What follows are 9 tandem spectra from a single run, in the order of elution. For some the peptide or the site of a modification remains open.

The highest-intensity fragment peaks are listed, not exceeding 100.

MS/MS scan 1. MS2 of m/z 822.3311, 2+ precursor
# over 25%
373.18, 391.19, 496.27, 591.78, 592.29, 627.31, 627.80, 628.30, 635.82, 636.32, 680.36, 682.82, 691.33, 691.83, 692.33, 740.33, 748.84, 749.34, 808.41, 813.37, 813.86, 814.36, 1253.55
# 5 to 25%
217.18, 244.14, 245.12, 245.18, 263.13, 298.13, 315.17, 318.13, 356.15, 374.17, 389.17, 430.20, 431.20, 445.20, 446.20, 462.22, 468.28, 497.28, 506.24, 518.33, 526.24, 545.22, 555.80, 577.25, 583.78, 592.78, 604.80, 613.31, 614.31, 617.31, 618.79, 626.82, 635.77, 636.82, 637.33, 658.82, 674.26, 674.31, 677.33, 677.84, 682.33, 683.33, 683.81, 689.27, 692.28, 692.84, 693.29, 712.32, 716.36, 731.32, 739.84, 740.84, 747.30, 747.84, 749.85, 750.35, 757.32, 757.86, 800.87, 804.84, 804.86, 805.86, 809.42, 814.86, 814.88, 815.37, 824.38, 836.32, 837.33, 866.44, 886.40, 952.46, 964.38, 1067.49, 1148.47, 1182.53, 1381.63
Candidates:
- MLNHPSQGSDDAQDE, secure, 99%
Annotated peaks: b14 2+ 748.84, b13 2+ or y13-H2O 2+ 691.33, y3 391.19, b4 496.27, y3-H2O 373.18, b11 2+ 591.78, b12 2+ 627.31, precursor-H2O 2+ 813.37, b6 680.36, b7 808.41, b12 1253.55, b7 iso1 809.42, y4 462.22, b10 1067.49, b11 1182.53, y5 577.25, b2 245.18, y2 263.13, y4-NH3 445.20, b4 iso1 497.28, b9 952.46, y9 964.38, y8 836.32, a4 468.28, b13 1381.63, y6 692.28, y11 1148.47, y6-H2O 674.26, a2 217.18, y14-H2O 2+ 747.84

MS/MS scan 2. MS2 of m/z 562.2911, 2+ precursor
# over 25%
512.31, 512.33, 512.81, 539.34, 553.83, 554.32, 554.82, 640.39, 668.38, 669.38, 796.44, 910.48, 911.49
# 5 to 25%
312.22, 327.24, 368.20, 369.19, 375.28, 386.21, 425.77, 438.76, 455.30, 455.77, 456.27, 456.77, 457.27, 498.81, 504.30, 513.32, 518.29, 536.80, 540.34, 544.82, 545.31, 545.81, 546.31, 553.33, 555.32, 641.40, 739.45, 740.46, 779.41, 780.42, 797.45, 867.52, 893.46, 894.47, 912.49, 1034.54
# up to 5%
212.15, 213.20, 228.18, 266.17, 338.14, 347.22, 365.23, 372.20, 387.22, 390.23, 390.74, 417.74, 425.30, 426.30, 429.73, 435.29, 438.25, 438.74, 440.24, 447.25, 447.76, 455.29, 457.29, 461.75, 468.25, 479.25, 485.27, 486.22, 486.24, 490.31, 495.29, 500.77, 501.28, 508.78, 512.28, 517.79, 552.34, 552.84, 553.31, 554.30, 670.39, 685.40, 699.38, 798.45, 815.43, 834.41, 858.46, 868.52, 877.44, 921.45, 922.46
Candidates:
- VLNQEN[Deamidated]IHR, probable, 85%
- something else, outside chance, 15%
Annotated peaks: y7 911.49, y8 2+ 512.81, y7 2+ 456.27, y6-H2O 779.41, precursor-H2O 2+ 553.33, y2 312.22, y7-NH3 894.47, y7 iso1 912.49, b4 455.30, y7-H2O 893.46, b3 327.24, y3 425.30, b4-NH3 438.25, b6 699.38, b2 213.20

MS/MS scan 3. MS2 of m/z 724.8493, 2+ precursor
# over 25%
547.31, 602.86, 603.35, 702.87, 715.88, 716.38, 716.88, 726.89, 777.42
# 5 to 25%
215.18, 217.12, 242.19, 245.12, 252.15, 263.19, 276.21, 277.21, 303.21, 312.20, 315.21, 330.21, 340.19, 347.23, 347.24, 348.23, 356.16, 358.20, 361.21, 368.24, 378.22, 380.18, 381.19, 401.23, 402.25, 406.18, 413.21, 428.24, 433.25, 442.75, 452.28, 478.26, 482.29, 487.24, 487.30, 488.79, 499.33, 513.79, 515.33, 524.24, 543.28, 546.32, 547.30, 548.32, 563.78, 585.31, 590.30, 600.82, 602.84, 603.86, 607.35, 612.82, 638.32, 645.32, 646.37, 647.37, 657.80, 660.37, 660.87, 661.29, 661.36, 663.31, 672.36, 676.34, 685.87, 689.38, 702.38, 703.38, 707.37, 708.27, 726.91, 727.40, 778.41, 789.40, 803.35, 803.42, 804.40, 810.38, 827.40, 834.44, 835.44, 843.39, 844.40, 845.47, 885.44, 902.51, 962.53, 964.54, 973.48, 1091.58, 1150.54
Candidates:
- EDIEK[Carbamidomethyl]MVAEAEK, favoured, 75%
- something else, outside chance, 25%
Annotated peaks: precursor-H2O 2+ 715.88, y10 2+ 602.86, y5 547.31, y7 777.42, y8 962.53, y3 347.23, b4 487.24, y9 2+ 546.32, b5 672.36, b2 245.12, y6 646.37, a3 or y3-NH3 330.21, y5 iso1 548.32, b3 358.20, b3-H2O 340.19, a2 217.12, b6 803.35, b7 902.51, y9 1091.58, y7 iso1 778.41, b7-NH3 885.44, y2 276.21, y11 2+ 660.37, b8 973.48

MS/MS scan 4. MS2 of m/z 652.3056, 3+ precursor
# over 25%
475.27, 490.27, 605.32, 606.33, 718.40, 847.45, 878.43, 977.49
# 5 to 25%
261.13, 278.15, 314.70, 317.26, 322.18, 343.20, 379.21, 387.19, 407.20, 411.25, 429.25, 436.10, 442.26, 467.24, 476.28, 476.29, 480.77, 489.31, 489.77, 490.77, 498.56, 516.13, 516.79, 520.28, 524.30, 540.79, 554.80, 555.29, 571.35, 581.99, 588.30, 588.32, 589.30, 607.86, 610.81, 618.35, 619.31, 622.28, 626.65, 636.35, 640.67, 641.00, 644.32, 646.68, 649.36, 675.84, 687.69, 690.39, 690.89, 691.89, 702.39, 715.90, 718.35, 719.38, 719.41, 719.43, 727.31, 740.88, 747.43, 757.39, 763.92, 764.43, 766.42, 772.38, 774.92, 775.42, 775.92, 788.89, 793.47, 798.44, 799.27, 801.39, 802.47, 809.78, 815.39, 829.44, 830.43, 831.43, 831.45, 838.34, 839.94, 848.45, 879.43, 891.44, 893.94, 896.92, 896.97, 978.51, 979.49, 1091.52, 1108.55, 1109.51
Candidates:
- YNELKDDVMELENTNK, secure, 99%
Annotated peaks: y6 718.40, y5 605.32, y7 847.45, y5 iso1 606.33, b7 878.43, b8 977.49, b7 iso1 879.43, b10 2+ 619.31, y13 2+ 774.92, b3 407.20, b4 520.28, y7 iso1 848.45, y4 476.28, y7-H2O 829.44, precursor-H2O 3+ 646.68, y6 iso1 719.38, b9 2+ 554.80, a3 379.21, b9-NH3 1091.52, b9 1108.55, b8 2+ 489.31, b9 iso1 1109.51, b2 278.15, b11 2+ 675.84

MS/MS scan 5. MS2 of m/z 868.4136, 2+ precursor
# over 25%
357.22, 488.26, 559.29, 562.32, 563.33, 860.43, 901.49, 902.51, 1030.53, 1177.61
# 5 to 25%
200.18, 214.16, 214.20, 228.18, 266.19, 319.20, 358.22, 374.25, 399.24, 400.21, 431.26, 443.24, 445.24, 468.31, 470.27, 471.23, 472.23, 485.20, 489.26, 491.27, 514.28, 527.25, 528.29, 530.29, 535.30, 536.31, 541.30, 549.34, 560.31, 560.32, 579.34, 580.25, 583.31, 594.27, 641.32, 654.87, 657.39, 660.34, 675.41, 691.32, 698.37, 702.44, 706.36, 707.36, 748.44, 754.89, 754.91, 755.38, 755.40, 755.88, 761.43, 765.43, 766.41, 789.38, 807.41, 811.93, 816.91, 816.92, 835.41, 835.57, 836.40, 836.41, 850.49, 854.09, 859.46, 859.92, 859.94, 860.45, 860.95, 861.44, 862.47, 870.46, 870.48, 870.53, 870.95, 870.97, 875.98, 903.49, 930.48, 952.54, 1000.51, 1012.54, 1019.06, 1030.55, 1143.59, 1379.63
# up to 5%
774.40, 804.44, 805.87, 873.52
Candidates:
- NLEMAFEPEIKDN[Deamidated]GK, favoured, 65%
- something else, outside chance, 35%
Annotated peaks: y8 901.49, b3 357.22, y5 562.32, b4 488.26, b5 559.29, y8 iso1 902.51, y9 1030.53, y10 1177.61, b7 835.41, b4-NH3 471.23, b2 228.18, b6 706.36, a2 200.18, y13 2+ 754.89, y12 1379.63, b5 iso1 560.31, y3 319.20, b3 iso1 358.22, b4-H2O 470.27, a7 807.41, y6-H2O 657.39, y6 675.41, b4 iso1 489.26, y9-H2O 1012.54, b5-H2O 541.30, precursor-H2O 2+ 859.46, y7 804.44

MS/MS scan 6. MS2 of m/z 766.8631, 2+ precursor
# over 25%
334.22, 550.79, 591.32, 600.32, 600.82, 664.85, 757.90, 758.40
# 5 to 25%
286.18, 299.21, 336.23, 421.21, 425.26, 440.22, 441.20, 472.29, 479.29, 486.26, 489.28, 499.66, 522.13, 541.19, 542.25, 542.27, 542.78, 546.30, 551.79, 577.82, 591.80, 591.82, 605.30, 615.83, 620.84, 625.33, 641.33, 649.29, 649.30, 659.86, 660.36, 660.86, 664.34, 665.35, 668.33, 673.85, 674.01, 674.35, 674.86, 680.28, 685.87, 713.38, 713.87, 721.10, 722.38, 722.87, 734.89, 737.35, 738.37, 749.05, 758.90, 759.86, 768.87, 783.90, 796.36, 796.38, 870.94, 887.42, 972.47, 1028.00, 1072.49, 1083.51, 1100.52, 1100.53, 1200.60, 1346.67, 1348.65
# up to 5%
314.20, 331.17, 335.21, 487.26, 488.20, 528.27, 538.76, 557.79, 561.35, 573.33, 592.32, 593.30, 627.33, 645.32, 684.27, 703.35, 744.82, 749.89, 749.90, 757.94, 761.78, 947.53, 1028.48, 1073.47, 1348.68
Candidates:
- QVDDEDRLEVFPA, probable, 95%
Annotated peaks: b10 2+ 600.32, y3 334.22, precursor-H2O 2+ 757.90, b11-H2O 2+ 664.85, b9 2+ 550.79, b11 2+ 673.85, b11 1346.67, b12 2+ 722.38, b9 1100.52, a9 1072.49, b8 2+ 486.26, b9-NH3 1083.51, b4-NH3 441.20, b4-H2O 440.22, b6-H2O 684.27

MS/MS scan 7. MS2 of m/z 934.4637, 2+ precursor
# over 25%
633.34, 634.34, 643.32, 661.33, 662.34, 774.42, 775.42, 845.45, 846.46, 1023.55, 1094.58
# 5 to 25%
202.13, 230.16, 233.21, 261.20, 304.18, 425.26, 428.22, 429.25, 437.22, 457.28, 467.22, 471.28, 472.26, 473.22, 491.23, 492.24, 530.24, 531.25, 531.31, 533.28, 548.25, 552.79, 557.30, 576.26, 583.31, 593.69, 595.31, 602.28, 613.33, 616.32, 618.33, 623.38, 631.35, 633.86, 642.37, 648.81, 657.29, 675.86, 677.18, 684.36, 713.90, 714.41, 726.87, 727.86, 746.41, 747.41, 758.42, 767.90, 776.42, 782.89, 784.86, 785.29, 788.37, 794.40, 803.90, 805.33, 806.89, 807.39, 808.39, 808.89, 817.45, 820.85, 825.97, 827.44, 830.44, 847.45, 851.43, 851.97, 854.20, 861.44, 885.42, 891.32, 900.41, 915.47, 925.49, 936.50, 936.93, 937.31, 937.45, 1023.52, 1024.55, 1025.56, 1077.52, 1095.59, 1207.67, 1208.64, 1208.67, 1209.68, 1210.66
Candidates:
- MSSGGAGIIAPSTDSLTFR, probable, 85%
- something else, outside chance, 15%
Annotated peaks: b8 661.33, y9 1023.55, b10 845.45, b9 774.42, b8 iso1 662.34, a8 633.34, b9 iso1 775.42, b10 iso1 846.46, y10 1094.58, b8-H2O 643.32, b6 491.23, y9 iso1 1024.55, y10 iso1 1095.59, y11 1207.67, b6-H2O 473.22, y5 623.38, precursor-H2O 2+ 925.49, y2-H2O 304.18, b10-H2O 827.44, b7-H2O 530.24, a9 746.41, y11 iso1 1208.64, a10 817.45, b6 iso1 492.24, b7 548.25, y10-NH3 1077.52

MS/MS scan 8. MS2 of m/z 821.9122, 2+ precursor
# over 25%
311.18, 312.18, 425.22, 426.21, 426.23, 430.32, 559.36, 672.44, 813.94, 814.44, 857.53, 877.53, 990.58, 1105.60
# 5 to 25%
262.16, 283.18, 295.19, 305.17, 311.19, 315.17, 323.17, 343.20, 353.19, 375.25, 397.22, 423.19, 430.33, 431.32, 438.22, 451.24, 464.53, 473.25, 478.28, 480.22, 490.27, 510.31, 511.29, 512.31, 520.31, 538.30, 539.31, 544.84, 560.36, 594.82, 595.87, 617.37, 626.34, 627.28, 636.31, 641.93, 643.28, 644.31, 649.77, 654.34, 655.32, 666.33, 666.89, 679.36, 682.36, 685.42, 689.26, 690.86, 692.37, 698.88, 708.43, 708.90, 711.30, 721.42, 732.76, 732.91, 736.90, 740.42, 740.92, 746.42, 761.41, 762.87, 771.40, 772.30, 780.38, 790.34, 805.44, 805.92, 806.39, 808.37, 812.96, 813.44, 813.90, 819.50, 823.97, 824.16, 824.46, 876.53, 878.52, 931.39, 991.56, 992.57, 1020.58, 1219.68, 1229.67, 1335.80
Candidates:
- YFNIDNGFIEGVVR, secure, 99%
Annotated peaks: b3 425.22, y5 559.36, y10 1105.60, y6 672.44, y4 430.32, b2 311.18, b3 iso1 426.21, y9 990.58, y8 876.53, y5 iso1 560.36, b4 538.30, precursor-H2O 2+ 812.96, y12 2+ 666.89, y13 2+ 740.42, a4 510.31, b7 824.46, y7 819.50, y9 iso1 991.56, a2 283.18, b5-NH3 636.31, b4-H2O 520.31, a3 397.22

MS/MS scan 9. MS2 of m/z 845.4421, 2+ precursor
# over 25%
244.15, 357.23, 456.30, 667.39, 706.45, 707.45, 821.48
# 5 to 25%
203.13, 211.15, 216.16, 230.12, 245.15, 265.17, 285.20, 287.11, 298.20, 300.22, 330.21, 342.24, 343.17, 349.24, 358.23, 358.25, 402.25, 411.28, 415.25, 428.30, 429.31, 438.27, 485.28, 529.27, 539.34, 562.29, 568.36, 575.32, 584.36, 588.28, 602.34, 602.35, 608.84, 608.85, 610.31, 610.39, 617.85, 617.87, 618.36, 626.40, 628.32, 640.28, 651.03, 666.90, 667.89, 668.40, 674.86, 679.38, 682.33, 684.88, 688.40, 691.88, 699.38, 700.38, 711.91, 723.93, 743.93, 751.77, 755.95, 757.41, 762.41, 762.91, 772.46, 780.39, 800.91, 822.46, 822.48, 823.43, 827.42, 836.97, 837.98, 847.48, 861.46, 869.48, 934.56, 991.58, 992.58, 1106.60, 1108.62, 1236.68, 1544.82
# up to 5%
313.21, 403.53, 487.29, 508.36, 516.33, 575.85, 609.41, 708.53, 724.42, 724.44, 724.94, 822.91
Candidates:
- GWIVQN[Deamidated]GLDPTTFIK, secure, 99%
Annotated peaks: b3 357.23, b4 456.30, y6 706.45, y7 821.48, b2 244.15, y12 2+ 667.39, y13 2+ 723.93, b6 699.38, b3 iso1 358.23, y8 934.56, y10 1106.60, a2 216.16, b8 869.48, b6 iso1 700.38, y9 991.58, y11 2+ 617.87, y7 iso1 822.46, a4 428.30, y7 2+ 411.28, b4-H2O 438.27, b6-NH3 682.33, b5 584.36, y6-H2O 688.40, y4 508.36, y5 609.41

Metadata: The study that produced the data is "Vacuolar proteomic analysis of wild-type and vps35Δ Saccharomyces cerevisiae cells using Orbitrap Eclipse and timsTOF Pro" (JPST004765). Derived from Saccharomyces cerevisiae. The sample: strain: BY4741; material: isolated vacuoles; genotype: vps35 deletion; time: stationary phase. The protease used was trypsin. Fragments were measured at unit resolution, so match them within 0.5 m/z.